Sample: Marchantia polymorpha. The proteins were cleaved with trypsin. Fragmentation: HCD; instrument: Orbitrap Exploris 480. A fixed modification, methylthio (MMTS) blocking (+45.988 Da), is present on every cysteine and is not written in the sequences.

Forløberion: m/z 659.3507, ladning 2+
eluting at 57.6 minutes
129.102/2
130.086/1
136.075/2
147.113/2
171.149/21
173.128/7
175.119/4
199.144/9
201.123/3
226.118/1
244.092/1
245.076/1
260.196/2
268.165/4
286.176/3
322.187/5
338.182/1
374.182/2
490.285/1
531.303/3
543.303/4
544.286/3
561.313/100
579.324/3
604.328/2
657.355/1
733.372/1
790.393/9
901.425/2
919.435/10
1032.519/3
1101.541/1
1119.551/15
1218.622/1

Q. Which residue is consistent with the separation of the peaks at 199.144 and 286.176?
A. The peaks are 87.032 apart, matching serine (S) with residue mass 87.032.

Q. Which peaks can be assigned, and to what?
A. y1 (147.11), y2 (260.20), y4 (490.29), y5 (604.33), y6 (733.37), y7 (790.39), y8 (919.44), y9 (1032.52), y10 (1119.55), y11 (1218.62), b2 (199.14), b3 (286.18), y1-18 (129.10), y1-17 (130.09), y8-18 (901.43), y10-18 (1101.54), b3-18 (268.17), a2 (171.15)

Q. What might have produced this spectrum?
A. VVSLEGENTELK
Assignment confidence: high

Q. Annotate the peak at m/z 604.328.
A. The peak at m/z 604.328 is assigned to y5, which represents the last 5 residues (NTELK), charge 1+.

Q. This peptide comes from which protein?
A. C2 domain-containing protein (AXG93_879s1070, A0A176WS12), residues 695 to 706.

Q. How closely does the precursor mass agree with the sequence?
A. The theoretical m/z is 659.3485, which gives an error of +3.4 ppm.

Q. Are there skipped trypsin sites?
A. Zero missed sites.